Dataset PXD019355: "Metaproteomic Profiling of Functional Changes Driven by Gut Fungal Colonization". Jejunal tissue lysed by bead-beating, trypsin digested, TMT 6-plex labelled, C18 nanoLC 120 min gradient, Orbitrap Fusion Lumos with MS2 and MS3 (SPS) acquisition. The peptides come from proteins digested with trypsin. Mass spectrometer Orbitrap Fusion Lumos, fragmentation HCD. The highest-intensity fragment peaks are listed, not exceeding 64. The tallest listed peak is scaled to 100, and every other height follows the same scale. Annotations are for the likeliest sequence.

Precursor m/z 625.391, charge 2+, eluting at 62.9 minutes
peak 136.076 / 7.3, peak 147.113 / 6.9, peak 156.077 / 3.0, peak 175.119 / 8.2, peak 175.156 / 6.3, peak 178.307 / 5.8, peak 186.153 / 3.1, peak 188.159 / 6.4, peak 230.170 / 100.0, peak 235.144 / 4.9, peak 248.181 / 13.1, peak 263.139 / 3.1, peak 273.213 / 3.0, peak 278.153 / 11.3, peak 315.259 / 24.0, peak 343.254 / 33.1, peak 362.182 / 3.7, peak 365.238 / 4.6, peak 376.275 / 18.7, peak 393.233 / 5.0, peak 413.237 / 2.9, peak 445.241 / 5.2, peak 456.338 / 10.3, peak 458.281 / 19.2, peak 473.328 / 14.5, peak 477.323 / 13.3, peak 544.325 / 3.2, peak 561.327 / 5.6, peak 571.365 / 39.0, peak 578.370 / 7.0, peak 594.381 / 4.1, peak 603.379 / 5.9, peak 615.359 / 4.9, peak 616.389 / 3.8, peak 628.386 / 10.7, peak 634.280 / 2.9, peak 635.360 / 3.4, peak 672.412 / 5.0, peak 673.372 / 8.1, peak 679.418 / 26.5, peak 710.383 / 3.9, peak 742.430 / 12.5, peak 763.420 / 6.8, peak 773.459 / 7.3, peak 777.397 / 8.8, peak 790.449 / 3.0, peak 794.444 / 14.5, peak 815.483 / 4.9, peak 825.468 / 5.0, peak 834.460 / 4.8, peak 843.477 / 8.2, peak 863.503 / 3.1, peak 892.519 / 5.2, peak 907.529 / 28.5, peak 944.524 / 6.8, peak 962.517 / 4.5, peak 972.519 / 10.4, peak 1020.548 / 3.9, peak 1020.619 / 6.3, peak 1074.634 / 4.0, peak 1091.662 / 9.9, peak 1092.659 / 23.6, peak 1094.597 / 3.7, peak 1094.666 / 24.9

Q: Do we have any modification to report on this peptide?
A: Modified: yes (a TMT 6/10/11-plex tag on the N-terminus and a TMT 6/10/11-plex tag on K7).

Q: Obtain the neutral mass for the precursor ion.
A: 1248.767 Da; that is (m/z − 1.00728) times 2.

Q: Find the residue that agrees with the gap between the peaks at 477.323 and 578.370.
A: The match is threonine (T): gap 101.047, residue mass 101.048.

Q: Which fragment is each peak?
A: {"y1": 376.275, "y2": 477.323, "y3": 578.370, "y4": 679.418, "y5": 794.444, "y6": 907.529, "b1": 343.254, "b2": 456.338, "b3": 571.365, "b4": 672.412, "b5": 773.459, "a1": 315.259, "prec-H2O++": 616.389, "whole tag": 230.170}

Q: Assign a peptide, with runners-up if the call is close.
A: [TMT6plex]-ILDTTTK[TMT6plex] [firm, 99%]